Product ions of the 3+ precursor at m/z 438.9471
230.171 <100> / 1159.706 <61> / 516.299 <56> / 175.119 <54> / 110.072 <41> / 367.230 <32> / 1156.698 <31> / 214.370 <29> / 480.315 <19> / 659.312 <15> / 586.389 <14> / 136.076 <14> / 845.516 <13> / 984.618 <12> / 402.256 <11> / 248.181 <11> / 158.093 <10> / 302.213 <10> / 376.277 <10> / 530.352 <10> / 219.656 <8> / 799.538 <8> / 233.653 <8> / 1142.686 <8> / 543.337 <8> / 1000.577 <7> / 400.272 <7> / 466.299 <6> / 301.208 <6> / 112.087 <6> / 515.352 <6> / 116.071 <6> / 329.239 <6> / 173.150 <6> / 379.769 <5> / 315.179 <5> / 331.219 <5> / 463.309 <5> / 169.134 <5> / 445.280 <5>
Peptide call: [+229.1629]-TANPVAK[+229.1629]R (confidence 0.99)
Mods: a TMT 6/10/11-plex tag on the N-terminus and a TMT 6/10/11-plex tag on K7 | Precursor error: +0.7 ppm | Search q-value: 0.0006 | Species: Homo sapiens | Neutral mass: 1313.819 Da | Residues the ladder does not order: P4-V5, A6-K7
Ions assigned: 112.087 = imm R-17; 158.093 = y1-17; 175.119 = y1; 230.171 = intact tag; 302.213 = y3(2+); 331.219 = b1; 400.272 = y5(2+); 402.256 = b2; 515.352 = y2-17; 516.299 = b3; 586.389 = y3-17; 799.538 = y5; 984.618 = y7

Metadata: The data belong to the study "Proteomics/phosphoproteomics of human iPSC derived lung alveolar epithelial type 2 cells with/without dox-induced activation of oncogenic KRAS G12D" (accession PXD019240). Sample source (organism): Homo sapiens. Digestion of the proteins employed trypsin. The peptides were measured on Q Exactive HF-X. Note that fragments of known charge are reported as if singly charged.